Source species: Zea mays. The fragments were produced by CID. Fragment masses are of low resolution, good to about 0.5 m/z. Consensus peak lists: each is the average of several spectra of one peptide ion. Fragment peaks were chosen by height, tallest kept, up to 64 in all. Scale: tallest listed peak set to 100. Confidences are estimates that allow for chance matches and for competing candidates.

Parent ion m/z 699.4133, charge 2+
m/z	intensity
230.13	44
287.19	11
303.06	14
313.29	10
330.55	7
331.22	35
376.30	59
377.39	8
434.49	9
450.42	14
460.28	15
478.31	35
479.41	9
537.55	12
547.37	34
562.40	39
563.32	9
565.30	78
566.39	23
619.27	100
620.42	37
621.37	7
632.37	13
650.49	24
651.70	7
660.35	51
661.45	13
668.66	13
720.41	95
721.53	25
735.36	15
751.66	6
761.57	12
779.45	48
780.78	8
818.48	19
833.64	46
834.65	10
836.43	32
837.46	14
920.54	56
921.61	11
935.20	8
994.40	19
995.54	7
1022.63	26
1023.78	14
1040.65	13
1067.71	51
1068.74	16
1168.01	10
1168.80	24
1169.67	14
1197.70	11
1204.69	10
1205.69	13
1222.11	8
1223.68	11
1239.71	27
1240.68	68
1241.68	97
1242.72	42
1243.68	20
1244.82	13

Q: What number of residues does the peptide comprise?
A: It contains 8 residues.

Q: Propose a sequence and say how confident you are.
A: [TMT6plex]-TFSLTGWK[TMT6plex]
Match confidence: 99%

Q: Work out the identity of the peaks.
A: 619.27 = y(3) | 720.41 = y(4) | 565.30 = b(3) | 376.30 = y(1) | 920.54 = y(6) | 1067.71 = y(7) | 660.35 = b(4)-H2O | 779.45 = b(5) | 833.64 = y(5) | 562.40 = y(2) | 620.42 = y(3) M+1 | 478.31 = b(2) | 331.22 = b(1) | 547.37 = b(3)-H2O | 836.43 = b(6) | 1022.63 = b(7) | 721.53 = y(4) M+1 | 566.39 = b(3) M+1 | 818.48 = b(6)-H2O | 1068.74 = y(7) M+1 | 460.28 = b(2)-H2O | 450.42 = a(2) | 1023.78 = b(7) M+1 | 837.46 = b(6) M+1 | 661.45 = b(4)-H2O M+1 | 921.61 = y(6) M+1 | 834.65 = y(5) M+1 | 563.32 = y(2) M+1 | 479.41 = b(2) M+1 | 377.39 = y(1) M+1

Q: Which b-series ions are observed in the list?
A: b1, b2, b3, b5, b6 and b7.